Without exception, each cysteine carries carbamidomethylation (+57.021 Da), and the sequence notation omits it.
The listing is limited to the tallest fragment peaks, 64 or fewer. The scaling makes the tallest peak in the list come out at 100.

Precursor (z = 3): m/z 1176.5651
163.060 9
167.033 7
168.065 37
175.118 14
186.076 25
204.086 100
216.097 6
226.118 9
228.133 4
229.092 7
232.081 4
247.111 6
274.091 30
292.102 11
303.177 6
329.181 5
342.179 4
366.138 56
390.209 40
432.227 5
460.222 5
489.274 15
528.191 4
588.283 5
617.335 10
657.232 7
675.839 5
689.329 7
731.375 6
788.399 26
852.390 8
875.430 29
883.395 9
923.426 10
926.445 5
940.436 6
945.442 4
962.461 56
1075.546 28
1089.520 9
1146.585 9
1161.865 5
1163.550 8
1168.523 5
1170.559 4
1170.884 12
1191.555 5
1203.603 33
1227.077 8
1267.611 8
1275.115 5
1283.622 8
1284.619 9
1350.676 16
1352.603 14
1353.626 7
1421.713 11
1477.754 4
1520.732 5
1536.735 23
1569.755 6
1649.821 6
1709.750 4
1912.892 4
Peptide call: MTGGLQTYASDQVQNNGLIDAFGALSSGNGAVSQR
Match probability: 99%
Mods: none; Molecular formula: C147H235N45O54S; Calculated monoisotopic mass: 3526.6747 Da; Precursor error: -0.3 ppm; Explained intensity: 50%; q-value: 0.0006; Measured neutral mass: 3526.673 Da
Identified fragments:
163.060 9 none
167.033 7 none
168.065 37 none
175.118 14 y1
186.076 25 none
204.086 100 none
216.097 6 int(SQ)
226.118 9 none
228.133 4 int(QV)
229.092 7 int(NN)
232.081 4 none
247.111 6 none
274.091 30 none
292.102 11 none
303.177 6 y2
329.181 5 int(TGGL)
342.179 4 int(VQN)
366.138 56 none
390.209 40 y3
432.227 5 a5
460.222 5 b5
489.274 15 y4
528.191 4 none
588.283 5 b6
617.335 10 y6
657.232 7 none
675.839 5 y14²⁺
689.329 7 b7
731.375 6 y7
788.399 26 y8
852.390 8 b8
875.430 29 y9
883.395 9 none
923.426 10 b9
926.445 5 none
940.436 6 none
945.442 4 y10-NH3
962.461 56 y10
1075.546 28 y11
1089.520 9 none
1146.585 9 y12
1161.865 5 none
1163.550 8 none
1168.523 5 none
1170.559 4 prec-H2O³⁺
1170.884 12 prec-NH3³⁺
1191.555 5 none
1203.603 33 y13
1227.077 8 none
1267.611 8 none
1275.115 5 none
1283.622 8 none
1284.619 9 none
1350.676 16 y14
1352.603 14 b13
1353.626 7 none
1421.713 11 y15
1477.754 4 none
1520.732 5 none
1536.735 23 y16
1569.755 6 none
1649.821 6 y17
1709.750 4 none
1912.892 4 none

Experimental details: The peptides come from proteins digested with trypsin. The spectra were recorded with HCD fragmentation.